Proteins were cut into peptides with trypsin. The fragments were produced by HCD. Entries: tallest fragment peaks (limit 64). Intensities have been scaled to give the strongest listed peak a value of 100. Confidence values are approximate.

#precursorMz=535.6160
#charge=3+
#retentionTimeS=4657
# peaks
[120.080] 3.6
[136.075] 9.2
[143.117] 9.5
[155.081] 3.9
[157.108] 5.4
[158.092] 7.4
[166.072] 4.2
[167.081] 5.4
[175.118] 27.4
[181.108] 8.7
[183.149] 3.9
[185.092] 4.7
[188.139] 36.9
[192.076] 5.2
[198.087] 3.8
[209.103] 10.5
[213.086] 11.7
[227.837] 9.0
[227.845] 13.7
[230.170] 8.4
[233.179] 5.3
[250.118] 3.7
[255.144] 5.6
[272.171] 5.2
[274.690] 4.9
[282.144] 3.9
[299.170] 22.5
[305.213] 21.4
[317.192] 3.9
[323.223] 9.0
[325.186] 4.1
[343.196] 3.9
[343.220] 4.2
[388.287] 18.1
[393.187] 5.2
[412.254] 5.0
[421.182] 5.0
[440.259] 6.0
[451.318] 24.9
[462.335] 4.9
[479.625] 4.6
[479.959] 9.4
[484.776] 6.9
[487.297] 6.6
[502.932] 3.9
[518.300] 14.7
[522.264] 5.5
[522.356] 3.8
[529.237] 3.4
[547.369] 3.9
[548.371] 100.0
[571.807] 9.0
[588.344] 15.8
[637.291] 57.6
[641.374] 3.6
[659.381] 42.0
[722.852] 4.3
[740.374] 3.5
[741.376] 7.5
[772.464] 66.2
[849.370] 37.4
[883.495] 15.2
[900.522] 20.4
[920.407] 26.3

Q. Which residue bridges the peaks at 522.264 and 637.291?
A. Subtraction gives 115.027, which matches the residue mass of aspartate (D) (115.027).

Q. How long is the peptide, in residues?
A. 9 amino acid residues.

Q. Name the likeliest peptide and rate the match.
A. {"[+304.2071]-GC[+57.0215]DPDAHPK[+304.2071]": "very strong"}

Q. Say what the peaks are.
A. 451.318 y1; 548.371 y2; 274.690 y2++; 343.220 y3++; 484.776 y6++; 522.264 b2; 637.291 b3; 849.370 b5; 920.407 b6; 529.237 b7++; 421.182 internal PDAH; 305.213 cleaved tag